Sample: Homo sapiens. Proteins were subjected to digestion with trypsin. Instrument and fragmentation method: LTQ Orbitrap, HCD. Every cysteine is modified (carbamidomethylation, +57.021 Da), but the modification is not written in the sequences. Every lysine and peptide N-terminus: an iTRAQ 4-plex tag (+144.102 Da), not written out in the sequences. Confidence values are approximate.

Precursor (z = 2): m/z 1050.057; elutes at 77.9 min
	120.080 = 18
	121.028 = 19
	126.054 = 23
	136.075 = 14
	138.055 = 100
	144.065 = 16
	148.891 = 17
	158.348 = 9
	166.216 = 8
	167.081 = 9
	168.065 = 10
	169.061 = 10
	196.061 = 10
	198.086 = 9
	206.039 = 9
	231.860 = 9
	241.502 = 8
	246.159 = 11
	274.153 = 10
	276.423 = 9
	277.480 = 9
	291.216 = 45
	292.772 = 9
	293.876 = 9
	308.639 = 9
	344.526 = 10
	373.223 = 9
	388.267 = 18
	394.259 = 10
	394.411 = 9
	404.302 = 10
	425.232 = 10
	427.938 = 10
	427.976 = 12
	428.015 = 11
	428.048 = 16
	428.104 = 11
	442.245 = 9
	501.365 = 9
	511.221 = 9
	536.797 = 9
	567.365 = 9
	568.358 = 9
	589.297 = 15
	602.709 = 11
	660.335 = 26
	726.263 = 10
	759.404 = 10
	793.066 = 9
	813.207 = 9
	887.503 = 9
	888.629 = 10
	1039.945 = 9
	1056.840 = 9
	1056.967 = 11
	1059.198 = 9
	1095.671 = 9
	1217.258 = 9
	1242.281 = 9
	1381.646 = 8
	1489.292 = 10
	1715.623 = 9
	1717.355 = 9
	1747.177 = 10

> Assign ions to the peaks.
291.216 y1 +K, 404.302 y2 +L, 567.365 y3 +Y, 274.153 b1 +E, 373.223 b2 +V, 589.297 b4 +SE, 660.335 b5 +A, 759.404 b6 +V, 442.245 b3-H2O, 246.159 a1, 136.075 imm(Y)

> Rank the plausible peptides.
EVSEAVVDTLESEYLK (prob. 0.99)

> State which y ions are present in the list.
y1, y2 and y3.